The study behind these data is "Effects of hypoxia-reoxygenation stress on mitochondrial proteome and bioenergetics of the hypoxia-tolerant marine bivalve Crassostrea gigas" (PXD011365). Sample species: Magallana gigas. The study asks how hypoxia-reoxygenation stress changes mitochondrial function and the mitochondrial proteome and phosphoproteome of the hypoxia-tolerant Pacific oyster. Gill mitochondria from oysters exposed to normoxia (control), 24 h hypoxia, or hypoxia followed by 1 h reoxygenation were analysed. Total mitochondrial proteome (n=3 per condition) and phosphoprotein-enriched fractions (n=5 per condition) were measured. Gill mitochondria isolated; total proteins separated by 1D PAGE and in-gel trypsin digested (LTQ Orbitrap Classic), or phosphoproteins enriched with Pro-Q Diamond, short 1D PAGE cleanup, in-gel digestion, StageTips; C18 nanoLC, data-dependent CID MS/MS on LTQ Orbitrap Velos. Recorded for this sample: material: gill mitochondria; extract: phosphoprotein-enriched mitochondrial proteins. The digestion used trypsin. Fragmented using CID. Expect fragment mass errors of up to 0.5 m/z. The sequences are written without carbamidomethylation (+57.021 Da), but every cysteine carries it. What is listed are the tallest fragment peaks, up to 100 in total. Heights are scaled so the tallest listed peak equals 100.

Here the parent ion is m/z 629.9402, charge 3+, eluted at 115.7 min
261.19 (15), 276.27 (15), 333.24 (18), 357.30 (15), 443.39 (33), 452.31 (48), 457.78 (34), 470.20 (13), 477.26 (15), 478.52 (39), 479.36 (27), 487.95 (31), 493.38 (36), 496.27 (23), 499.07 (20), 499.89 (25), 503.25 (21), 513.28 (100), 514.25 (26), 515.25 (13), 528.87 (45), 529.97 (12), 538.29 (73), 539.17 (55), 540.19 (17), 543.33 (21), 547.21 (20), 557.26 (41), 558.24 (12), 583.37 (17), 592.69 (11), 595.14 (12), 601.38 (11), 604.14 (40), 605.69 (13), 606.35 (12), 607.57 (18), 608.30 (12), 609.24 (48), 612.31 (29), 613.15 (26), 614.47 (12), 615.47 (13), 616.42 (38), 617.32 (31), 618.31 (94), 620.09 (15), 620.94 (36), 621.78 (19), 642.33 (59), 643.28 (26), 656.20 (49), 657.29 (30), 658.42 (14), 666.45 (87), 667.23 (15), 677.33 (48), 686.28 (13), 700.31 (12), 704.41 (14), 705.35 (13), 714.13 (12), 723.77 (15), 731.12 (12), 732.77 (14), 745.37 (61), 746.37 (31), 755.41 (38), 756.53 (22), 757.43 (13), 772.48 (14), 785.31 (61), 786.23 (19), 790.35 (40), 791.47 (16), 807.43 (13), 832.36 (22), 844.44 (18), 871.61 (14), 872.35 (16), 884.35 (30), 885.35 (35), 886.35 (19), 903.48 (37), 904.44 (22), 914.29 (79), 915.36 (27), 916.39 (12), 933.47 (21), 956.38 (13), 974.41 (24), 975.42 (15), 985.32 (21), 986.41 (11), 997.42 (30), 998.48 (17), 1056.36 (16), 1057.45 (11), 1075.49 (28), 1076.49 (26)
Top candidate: EAENIFQAAEECYGEK
Estimated confidence: almost certain
Mods: only the fixed ones
Molecular formula: C80H118N20O31S
Monoisotopic mass: 1886.7993 Da
Explained intensity: 32%
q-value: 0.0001
Observed mass: 1886.799 Da
Identified fragments: {"666.45": "y11(2+)", "914.29": "y7", "785.31": "y6", "656.20": "y5", "452.31": "b8(2+)", "528.87": "y9(2+)", "557.26": "b5", "903.48": "b8", "493.38": "y8(2+)", "443.39": "b8-H2O(2+)", "487.95": "b9(2+)", "915.36": "y7 isotope", "974.41": "b9", "496.27": "y4", "832.36": "b7", "904.44": "b8 isotope", "985.32": "y8", "786.23": "y6 isotope", "333.24": "y3", "844.44": "y14(2+)", "1056.36": "y9", "276.27": "y2", "975.42": "b9 isotope", "704.41": "b6", "686.28": "b6-H2O", "558.24": "b5 isotope", "1057.45": "y9 isotope", "592.69": "y10(2+)", "986.41": "y8 isotope"}